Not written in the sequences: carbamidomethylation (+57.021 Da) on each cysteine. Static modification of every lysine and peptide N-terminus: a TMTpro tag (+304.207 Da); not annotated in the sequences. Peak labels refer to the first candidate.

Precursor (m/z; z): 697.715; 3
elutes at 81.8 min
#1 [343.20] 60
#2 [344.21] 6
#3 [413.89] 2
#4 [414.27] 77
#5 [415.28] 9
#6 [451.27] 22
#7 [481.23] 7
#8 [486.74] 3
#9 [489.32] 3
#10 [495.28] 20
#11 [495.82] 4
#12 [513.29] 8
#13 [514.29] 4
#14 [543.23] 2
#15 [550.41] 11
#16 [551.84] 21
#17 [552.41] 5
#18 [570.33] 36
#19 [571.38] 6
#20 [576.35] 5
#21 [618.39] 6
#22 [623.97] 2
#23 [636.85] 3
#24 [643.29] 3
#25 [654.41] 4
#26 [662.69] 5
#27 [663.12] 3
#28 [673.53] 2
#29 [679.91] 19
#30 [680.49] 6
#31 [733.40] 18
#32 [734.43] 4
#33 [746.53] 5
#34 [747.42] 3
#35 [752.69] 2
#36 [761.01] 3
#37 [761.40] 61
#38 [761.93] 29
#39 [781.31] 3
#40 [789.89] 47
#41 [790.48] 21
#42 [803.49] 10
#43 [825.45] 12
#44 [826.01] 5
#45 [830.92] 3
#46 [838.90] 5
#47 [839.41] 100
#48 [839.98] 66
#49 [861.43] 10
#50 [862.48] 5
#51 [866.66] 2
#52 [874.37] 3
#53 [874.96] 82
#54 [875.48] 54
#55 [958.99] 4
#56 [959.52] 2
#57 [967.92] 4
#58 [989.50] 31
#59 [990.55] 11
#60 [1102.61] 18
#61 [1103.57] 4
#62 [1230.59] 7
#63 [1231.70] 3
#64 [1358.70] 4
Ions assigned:
mz,ion
839.41,b12++
874.96,b13++
414.27,y4
761.40,b10++
343.20,y3
789.89,b11++
570.33,y6
989.50,y9 or b6
551.84,y10++
495.28,y9++ or y5-H2O
679.91,b9++
733.40,y7
1102.61,y10 or b7
803.49,b5
861.43,y8
415.28,y4 isotope
513.29,y5
1230.59,b8
618.39,b3
571.38,y6 isotope
746.53,b4
862.48,y8 isotope
734.43,y7 isotope
1358.70,b9
958.99,b15++
1231.70,b8 isotope
489.32,b2
747.42,b4 isotope
673.53,y12++
First choice: ALEQGWLQQYGVAPAR [99%]
Formula: C89[13C]7H148N24[15N]2O26 | Monoisotopic mass: 2090.1234 Da | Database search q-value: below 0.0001

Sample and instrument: The sample under study is from Streptomyces formicae. Sample details: material: whole-cell biomass; medium: SFM agar; time: 5 days growth. The proteins were cleaved with trypsin. Spectra were recorded on Orbitrap Eclipse using CID fragmentation. Fragment masses are of low resolution, good to about 0.5 m/z.